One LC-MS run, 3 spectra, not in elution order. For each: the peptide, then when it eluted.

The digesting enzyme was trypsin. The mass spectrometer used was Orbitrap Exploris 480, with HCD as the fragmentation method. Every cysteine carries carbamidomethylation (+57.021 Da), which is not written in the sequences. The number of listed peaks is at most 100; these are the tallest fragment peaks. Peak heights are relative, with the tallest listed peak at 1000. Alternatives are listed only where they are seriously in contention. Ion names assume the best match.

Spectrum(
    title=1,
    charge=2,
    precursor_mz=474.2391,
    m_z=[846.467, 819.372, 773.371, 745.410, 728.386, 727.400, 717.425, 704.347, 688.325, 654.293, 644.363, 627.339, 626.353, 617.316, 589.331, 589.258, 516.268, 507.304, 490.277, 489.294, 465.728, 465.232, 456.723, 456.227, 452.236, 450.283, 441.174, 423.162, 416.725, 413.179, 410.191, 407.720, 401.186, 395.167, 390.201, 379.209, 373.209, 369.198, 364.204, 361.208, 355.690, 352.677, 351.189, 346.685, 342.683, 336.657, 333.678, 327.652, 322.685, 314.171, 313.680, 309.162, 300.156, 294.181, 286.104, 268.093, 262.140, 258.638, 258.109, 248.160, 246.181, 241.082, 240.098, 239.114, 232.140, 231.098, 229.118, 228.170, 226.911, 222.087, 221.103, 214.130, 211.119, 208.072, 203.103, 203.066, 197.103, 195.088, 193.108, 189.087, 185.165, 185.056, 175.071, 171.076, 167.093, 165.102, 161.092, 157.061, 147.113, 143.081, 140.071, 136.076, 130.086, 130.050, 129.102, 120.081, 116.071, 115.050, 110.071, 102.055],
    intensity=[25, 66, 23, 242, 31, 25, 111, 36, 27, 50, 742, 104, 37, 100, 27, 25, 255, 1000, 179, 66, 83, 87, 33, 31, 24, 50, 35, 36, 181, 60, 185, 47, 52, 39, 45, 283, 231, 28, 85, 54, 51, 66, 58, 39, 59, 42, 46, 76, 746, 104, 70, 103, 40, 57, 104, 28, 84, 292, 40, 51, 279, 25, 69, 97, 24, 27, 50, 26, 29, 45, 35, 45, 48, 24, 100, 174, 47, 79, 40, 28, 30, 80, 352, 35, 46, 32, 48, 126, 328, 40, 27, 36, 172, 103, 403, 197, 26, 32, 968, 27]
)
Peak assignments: y1 +K (147.113); y2 +F (294.181); y3 +R (450.283); y4 +G (507.304); y5 +H (644.363); y5++ (322.685); y6 +T (745.410); y6++ (373.209); y7++ +S (416.725); b2 +DS (203.066); b4 +TH (441.174); b6 +GR (654.293); b6++ (327.652); b7++ +F (401.186); y1-H2O (129.102); y1-NH3 (130.086); y4-H2O (489.294); y4-NH3 (490.277); y5-NH3 (627.339); y5-NH3++ (314.171); y6-H2O (727.400); y6-NH3 (728.386); y6-H2O++ (364.204); y7-H2O++ (407.720); b2-H2O (185.056); b3-H2O (286.104); b4-H2O (423.162); a2 (175.071); a4 (413.179); parent-H2O++ (465.232); parent-NH3++ (465.728); int. ST-CO (161.092); int. HG-CO (167.093); int. ST-H2O (171.076); int. ST (189.087); int. HG (195.088); int. TH-CO (211.119); int. GR (214.130); int. TH-H2O (221.103); int. TH (239.114); int. HGR (351.189); int. THGR (452.236); imm. H (110.071); imm. F (120.081)
Leading candidate: DSTHGRFK 0.99
tR = 8.4 min

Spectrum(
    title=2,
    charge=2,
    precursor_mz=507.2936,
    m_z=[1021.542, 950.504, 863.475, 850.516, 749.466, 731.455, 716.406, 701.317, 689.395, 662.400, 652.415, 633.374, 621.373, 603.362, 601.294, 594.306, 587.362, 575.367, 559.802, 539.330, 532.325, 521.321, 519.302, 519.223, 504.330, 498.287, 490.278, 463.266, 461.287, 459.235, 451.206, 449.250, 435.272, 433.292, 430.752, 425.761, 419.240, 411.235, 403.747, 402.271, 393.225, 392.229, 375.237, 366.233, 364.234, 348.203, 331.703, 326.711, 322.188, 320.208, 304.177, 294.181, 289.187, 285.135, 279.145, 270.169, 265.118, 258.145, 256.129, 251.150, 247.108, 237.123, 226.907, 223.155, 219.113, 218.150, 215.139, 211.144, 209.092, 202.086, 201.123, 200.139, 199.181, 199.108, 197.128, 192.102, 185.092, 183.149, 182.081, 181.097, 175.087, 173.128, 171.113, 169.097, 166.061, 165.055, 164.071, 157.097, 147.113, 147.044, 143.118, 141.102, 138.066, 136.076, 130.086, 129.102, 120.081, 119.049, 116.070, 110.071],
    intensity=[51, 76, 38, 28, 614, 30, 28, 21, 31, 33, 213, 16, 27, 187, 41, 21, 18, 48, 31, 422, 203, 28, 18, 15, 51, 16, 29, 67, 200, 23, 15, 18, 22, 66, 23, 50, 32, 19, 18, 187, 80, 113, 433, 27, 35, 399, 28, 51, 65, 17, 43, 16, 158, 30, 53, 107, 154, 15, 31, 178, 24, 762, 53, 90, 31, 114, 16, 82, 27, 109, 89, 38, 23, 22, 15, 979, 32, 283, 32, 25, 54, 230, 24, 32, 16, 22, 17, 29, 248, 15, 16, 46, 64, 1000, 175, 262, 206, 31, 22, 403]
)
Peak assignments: y1 +K (147.113); y2 +A (218.150); y3 +A (289.187); y4 +I (402.271); y5 +H (539.330); y5++ (270.169); y6 +L (652.415); y6++ (326.711); y7 +P (749.466); y7++ (375.237); y8 +T (850.516); y8++ (425.761); b2 +YT (265.118); y1-H2O (129.102); y1-NH3 (130.086); y2-H2O (200.139); y2-NH3 (201.123); b2-H2O (247.108); b5-H2O (594.306); a2 (237.123); parent-H2O++ (498.287); int. TP-CO (171.113); int. TP-H2O (181.097); int. PL-CO (183.149); int. TP (199.108); int. PL (211.144); int. LH-CO (223.155); int. LH (251.150); int. HIA (322.188); int. PLH (348.203); int. LHI (364.234); int. HIAA (393.225); int. LHIA (435.272); int. TPLH (449.250); int. PLHI (461.287); int. PLHIA (532.325); int. PLHIAA (603.362); imm. H (110.071); imm. Y (136.076)
Leading candidate: YTPLHIAAK 0.99
tR = 53.3 min

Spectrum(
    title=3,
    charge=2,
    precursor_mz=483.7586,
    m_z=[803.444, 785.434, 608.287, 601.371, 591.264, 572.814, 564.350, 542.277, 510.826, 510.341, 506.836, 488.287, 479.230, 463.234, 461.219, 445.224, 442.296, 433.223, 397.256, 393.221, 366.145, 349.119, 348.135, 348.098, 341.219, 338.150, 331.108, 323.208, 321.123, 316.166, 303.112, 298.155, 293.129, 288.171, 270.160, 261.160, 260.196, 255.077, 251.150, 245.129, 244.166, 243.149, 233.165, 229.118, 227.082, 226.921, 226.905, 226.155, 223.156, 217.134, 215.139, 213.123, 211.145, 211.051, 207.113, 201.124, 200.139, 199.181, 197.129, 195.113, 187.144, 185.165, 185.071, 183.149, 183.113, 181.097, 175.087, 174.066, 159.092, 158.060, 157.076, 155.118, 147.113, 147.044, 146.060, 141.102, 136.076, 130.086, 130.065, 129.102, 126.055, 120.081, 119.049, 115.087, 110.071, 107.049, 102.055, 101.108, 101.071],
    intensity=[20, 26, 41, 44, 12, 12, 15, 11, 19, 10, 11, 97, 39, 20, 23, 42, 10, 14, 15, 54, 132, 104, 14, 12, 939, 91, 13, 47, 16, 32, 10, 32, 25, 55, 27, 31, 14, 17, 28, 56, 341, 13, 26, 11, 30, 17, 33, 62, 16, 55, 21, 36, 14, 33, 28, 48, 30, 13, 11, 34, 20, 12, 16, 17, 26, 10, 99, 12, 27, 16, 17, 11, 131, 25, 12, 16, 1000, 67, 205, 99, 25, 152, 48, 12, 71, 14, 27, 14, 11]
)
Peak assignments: y1 +K (147.113); y2 +P (244.166); y3 +P (341.219); y4 +F (488.287); y5 +L (601.371); y6 +W[+15.9949] (803.444); b2 +YW[+15.9949] (366.145); b3 +L (479.230); y1-H2O (129.102); y1-NH3 (130.086); y2-H2O (226.155); y3-H2O (323.208); b2-H2O (348.135); b3-H2O (461.219); b4-H2O (608.287); a2 (338.150); int. PP (195.113); int. FP-CO (217.134); int. LF-CO (233.165); int. FP (245.129); int. LF (261.160); int. W[+15.9949]L-CO (288.171); int. W[+15.9949]L (316.166); int. W[+15.9949]LF (463.234); imm. K (101.108); imm. F (120.081); imm. Y (136.076); imm. W (159.092)
Leading candidate: YW[+15.9949]LFPPK 0.90
tR = 58.8 min